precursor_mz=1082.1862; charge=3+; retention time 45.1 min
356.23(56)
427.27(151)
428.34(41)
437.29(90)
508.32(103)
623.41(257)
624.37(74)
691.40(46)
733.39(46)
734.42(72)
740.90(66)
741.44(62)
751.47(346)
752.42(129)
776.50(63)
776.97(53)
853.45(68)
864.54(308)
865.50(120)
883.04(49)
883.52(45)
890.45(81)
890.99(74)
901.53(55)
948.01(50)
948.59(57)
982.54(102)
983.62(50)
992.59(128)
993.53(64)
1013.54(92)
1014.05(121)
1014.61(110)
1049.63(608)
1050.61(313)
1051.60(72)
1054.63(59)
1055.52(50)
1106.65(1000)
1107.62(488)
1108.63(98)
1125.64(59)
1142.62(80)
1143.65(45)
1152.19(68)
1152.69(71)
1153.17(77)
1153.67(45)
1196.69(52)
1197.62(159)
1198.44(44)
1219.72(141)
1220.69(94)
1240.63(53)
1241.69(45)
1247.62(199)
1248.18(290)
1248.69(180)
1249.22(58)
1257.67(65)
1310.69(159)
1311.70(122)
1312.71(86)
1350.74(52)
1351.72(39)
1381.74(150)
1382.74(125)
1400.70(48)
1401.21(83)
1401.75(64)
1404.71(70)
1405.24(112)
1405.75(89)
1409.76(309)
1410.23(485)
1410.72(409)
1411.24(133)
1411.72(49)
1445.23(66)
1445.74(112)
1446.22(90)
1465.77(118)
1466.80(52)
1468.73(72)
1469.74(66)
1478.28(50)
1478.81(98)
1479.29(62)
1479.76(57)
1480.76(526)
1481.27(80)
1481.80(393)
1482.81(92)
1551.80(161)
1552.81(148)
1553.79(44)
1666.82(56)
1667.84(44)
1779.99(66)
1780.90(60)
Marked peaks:
- y10, 1106.65
- y9, 1049.63
- y28++ or b16, 1480.76
- y10 isotope, 1107.62
- y6, 751.47
- y9 isotope, 1050.61
- y26++, 1409.76
- y7, 864.54
- y5, 623.41
- b26++, 1247.62
- b17 or y30++, 1551.80
- b13, 1197.62
- b14, 1310.69
- b6, 427.27
- b15, 1381.74
- y11, 1219.72
- y6 isotope, 752.42
- y8, 992.59
- b15 isotope, 1382.74
- y7 isotope, 865.50
- y13, 1465.77
- y4, 508.32
- b11, 982.54
- y11 isotope, 1220.69
- b21++, 1013.54
- y3, 437.29
- b19++, 890.45
- y5 isotope, 624.37
- y6-NH3, 734.42
- b29++, 1404.71
- b10, 853.45
- b16++, 740.90
- y27++, 1445.23
- b19, 1779.99
- y8 isotope, 993.53
- b17++, 776.50
- b19 isotope, 1780.90
- b18, 1666.82
- b5, 356.23
- y22++, 1196.69
- y12, 1350.74
- y13 isotope, 1466.80
- b20++, 948.01
- b30++, 1478.28
- b11 isotope, 983.62
- y16++, 883.04
- b18 isotope, 1667.84
- b13 isotope, 1198.44
- b6 isotope, 428.34
- y12 isotope, 1351.72
ID: AAAAAAPDDVESQLAVADIDMIGGQIQDAFDR (0.99)
Molecular formula: C137H218N38O51S
Theoretical neutral mass: 3243.5354 Da
Precursor mass error: +0.4 ppm
Intensity explained: 60%
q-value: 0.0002
Precursor neutral mass: 3243.537 Da
Order not shown by the fragments: P7-V10, S12-Q13, D31-R32

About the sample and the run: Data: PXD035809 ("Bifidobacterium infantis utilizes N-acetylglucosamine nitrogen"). Organisms in this study: Bifidobacterium longum subsp. infantis and Bifidobacterium longum subsp. infantis ATCC 15697 = JCM 1222 = DSM 20088. Recorded for this sample: strain: ATCC 15697 (UMA 272); material: cells; medium: modified MRS with L-cysteine 0.03% only; time: mid-exponential phase. The digestion used trypsin. For these measurements the instrument was Orbitrap Fusion. Fragments were measured at unit resolution, so match them within 0.5 m/z.